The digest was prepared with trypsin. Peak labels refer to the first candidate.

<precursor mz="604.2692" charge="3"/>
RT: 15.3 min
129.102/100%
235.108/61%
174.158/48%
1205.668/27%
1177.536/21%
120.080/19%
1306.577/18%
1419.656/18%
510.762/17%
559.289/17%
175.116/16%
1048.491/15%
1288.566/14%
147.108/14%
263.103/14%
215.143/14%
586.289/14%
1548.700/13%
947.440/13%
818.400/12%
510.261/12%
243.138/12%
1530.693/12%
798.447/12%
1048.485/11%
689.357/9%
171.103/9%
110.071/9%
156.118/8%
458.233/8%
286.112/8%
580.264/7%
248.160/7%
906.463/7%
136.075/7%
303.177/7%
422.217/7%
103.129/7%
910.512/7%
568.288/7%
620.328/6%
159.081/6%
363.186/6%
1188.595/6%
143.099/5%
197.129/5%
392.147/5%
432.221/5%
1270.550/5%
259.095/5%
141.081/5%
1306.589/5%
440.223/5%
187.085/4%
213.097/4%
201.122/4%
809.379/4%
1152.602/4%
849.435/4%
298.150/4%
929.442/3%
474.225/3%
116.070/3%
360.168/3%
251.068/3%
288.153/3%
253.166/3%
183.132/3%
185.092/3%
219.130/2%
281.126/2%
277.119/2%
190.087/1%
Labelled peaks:
y1	175.116
y2	303.177
y3	432.221
y5	689.357
y6	818.400
y7	947.440
y7++	474.225
y8	1048.491
y9	1177.536
y10	1306.577
y11	1419.656
y12	1548.700
b2	263.103
b3	392.147
y7-H2O	929.442
y9-H2O++	580.264
y10-H2O	1288.566
y12-H2O	1530.693
a2	235.108
imm. F	120.080
Proposed peptide: DFELEETEEEKEQR (prob. 0.99)
Elemental formula: C75H115N19O33; Intensity explained: 36%; Bonds covered: 11 of 13; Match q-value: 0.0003; Precursor neutral mass: 1809.786 Da; Residues whose order the peaks leave open: D1-F2, E10-K11